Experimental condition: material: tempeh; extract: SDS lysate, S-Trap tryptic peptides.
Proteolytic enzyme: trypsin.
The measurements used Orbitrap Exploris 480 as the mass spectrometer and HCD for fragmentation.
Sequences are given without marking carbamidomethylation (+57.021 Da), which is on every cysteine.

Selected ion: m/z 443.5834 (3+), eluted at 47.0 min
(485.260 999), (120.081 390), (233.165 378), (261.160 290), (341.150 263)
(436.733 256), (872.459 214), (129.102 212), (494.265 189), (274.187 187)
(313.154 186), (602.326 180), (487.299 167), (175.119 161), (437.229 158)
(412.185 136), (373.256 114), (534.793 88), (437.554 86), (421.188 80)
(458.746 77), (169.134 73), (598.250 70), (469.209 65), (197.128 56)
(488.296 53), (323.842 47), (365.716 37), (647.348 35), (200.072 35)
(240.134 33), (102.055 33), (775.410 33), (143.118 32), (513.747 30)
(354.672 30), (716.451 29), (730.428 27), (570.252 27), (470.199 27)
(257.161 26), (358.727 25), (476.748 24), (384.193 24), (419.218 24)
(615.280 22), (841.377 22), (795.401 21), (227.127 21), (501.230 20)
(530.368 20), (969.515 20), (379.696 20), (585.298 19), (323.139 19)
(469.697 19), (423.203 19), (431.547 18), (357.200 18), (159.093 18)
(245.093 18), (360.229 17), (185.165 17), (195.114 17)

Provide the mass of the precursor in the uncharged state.
The calculation (m/z − 1.00728) × 3 returns 1327.728 Da.

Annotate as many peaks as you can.
  175.119 y1 +R
  647.348 y5
  775.410 y6 +Q
  872.459 y7 +P
  436.733 y7++
  969.515 y8 +P
  485.260 y8++
  323.842 y8+++
  534.793 y9++ +V
  261.160 b2 +FL
  360.229 b3 +V
  379.696 y6-NH3++
  476.748 y8-NH3++
  233.165 a2
  169.134 internal VP-CO
  195.114 internal PP
  197.128 internal VP
  257.161 internal QK
  570.252 internal PQESQ
  102.055 immonium E
  120.081 immonium F

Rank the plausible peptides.
FLVPPQESQKR
ID confidence: 99%
Alternatives: -